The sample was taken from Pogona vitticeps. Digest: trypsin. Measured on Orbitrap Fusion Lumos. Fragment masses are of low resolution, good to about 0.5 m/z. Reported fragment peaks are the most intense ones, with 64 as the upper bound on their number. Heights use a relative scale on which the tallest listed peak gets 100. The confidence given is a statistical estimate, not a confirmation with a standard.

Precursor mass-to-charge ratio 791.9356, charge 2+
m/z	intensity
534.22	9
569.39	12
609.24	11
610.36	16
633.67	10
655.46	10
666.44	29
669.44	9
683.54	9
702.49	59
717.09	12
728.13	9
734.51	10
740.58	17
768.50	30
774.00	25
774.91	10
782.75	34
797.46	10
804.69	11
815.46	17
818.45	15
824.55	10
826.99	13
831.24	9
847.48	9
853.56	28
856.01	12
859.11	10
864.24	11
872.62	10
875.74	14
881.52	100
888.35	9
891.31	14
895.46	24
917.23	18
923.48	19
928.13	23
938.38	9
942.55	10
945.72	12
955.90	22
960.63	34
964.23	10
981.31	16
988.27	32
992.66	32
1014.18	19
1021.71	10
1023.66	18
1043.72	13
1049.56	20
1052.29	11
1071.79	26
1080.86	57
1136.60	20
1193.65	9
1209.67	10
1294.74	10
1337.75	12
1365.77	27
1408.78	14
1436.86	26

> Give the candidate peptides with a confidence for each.
GRGAAQNIIPASTGAAK (prob. 99%)

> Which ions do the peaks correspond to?
- y6, 534.22
- y8, 702.49
- y9, 815.46
- b7, 655.46
- b8, 768.50
- b9, 881.52
- b11, 1049.56
- b12, 1136.60
- b14, 1294.74
- b15, 1365.77
- b16, 1436.86
- y9-H2O, 797.46
- b10-H2O, 960.63
- parent-H2O++, 782.75

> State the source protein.
Glyceraldehyde-3-phosphate dehydrogenase (GAPDH, A0A6J0UNX2), residues 197 to 213.